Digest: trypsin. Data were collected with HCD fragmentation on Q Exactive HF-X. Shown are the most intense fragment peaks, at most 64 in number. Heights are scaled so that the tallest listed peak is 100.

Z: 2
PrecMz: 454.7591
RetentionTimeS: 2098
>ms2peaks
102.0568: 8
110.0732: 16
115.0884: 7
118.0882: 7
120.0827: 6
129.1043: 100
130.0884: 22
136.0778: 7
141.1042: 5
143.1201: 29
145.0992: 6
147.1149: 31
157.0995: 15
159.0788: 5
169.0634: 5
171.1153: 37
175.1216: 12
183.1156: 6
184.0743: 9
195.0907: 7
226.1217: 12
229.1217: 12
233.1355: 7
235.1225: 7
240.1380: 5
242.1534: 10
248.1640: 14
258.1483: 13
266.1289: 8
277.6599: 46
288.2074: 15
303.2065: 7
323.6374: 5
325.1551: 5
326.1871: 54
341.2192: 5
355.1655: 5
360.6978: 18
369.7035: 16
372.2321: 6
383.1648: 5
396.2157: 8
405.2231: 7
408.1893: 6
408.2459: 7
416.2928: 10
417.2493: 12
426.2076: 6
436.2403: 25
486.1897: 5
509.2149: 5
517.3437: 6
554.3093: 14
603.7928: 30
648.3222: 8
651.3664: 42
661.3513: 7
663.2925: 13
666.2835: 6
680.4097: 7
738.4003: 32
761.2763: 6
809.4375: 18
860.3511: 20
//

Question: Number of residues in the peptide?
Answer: 8 amino acid residues.

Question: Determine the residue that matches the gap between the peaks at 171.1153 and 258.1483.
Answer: The difference is 87.0330, which corresponds to serine (S), residue mass 87.0320.

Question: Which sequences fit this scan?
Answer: {"VASPHELR": 0.99}

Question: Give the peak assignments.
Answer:
175.1216	y1
288.2074	y2
417.2493	y3
554.3093	y4
277.6599	y4++
651.3664	y5
326.1871	y5++
738.4003	y6
369.7035	y6++
809.4375	y7
405.2231	y7++
171.1153	b2
258.1483	b3
360.6978	y6-H2O++
396.2157	y7-H2O++
240.1380	b3-H2O
143.1201	a2
159.0788	int. AS
235.1225	int. PH
102.0568	Imm-E
110.0732	Imm-H

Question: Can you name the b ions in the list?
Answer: b2 and b3.

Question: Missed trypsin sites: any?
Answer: None present.

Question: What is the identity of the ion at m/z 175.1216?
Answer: You are looking at y1 at m/z 175.1216, which corresponds to the last residue (R), charge 1+.

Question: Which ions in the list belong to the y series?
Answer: y1, y2, y3, y4, y5, y6 and y7.